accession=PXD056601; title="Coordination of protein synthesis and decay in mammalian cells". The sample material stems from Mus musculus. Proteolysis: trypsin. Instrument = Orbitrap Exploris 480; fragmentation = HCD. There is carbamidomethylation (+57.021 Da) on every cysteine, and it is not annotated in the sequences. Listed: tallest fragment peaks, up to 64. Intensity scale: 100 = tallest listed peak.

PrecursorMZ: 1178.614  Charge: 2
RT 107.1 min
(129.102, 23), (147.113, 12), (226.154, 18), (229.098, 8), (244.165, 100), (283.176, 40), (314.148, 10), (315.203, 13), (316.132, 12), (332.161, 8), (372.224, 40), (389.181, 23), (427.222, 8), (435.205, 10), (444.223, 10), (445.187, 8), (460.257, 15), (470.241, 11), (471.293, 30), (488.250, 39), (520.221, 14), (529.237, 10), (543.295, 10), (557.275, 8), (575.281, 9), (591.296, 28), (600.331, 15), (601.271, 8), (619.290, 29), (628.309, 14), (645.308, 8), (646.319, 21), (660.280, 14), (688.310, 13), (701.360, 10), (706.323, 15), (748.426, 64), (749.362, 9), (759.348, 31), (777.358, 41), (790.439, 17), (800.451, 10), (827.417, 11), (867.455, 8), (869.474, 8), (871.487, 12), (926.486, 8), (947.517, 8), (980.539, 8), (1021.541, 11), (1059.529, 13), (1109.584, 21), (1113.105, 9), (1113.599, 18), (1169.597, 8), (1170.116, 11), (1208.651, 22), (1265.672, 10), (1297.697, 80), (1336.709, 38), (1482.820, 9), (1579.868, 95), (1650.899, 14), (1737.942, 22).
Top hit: MPSFGVSAPGKPSLEASLEVGAPK (firm, 99%)
Matched intensity: 72% | Bonds covered: 18 of 23 | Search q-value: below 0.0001 | Protein match: AHNAK nucleoprotein 2 (Ahnak2, A0A7N9VR94) | Organism: Mus musculus
Identified fragments: 129.102 y1-H2O, 147.113 y1, 226.154 y2-H2O, 229.098 b2, 244.165 y2, 283.176 int PGK, 314.148 int PSF-H2O, 315.203 y3, 316.132 b3, 332.161 int PSF, 372.224 y4, 389.181 int PSFG, 427.222 int PSLE, 445.187 b4-H2O, 471.293 y5, 488.250 int PSFGV, 520.221 b5, 575.281 int PSFGVS, 591.296 a6, 600.331 y6, 619.290 b6, 688.310 b7-H2O, 706.323 b7, 749.362 a8, 759.348 b8-H2O, 777.358 b8, 790.439 y16^2, 800.451 y8, 869.474 y18^2, 871.487 y9, 947.517 y20^2, 1059.529 b11, 1113.105 y23^2, 1113.599 y23^2 isotope, 1169.597 parent-H2O^2, 1297.697 y13, 1482.820 y15, 1579.868 y16, 1650.899 y17, 1737.942 y18